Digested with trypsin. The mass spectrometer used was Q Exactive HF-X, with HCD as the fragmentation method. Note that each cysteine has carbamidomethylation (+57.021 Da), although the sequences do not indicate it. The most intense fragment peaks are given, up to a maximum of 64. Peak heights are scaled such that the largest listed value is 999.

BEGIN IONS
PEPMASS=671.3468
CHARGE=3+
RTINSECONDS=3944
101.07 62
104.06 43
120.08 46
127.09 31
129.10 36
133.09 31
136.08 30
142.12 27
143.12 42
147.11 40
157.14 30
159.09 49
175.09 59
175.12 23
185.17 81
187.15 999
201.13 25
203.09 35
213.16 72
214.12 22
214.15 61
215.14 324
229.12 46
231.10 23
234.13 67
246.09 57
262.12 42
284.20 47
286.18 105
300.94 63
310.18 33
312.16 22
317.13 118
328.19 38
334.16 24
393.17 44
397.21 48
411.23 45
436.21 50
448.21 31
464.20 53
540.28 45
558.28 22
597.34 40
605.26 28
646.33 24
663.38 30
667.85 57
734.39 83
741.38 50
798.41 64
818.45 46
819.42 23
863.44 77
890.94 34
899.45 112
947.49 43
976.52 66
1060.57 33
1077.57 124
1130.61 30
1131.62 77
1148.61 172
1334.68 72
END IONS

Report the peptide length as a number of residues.
Residues: 17.

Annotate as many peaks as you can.
147.11 [y1 +K], 310.18 [y2 +Y], 397.21 [y3 +S], 597.34 [y5 +SL], 734.39 [y6 +H], 863.44 [y7 +E], 976.52 [y8 +I], 1077.57 [y9 +T], 1148.61 [y10 +A], 1334.68 [y11 +W], 667.85 [y11^2+], 798.41 [y13^2+ +NF], 899.45 [y15^2+ +AM], 215.14 [b2 +TL], 286.18 [b3 +A], 129.10 [y1-H2O], 1130.61 [y10-H2O], 890.94 [y15-NH3^2+], 187.15 [a2], 175.09 [internal AM-CO], 201.13 [internal SL], 203.09 [internal AM], 234.13 [internal NF-CO], 246.09 [internal MN], 262.12 [internal NF], 317.13 [internal AMN], 334.16 [internal FW], 393.17 [internal MNF], 448.21 [internal NFW], 464.20 [internal AMNF], 104.06 [imm(M)], 120.08 [imm(F)], 136.08 [imm(Y)], 159.09 [imm(W)]

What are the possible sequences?
- TLAMNFWATIEHSLSYK (confidence 99%)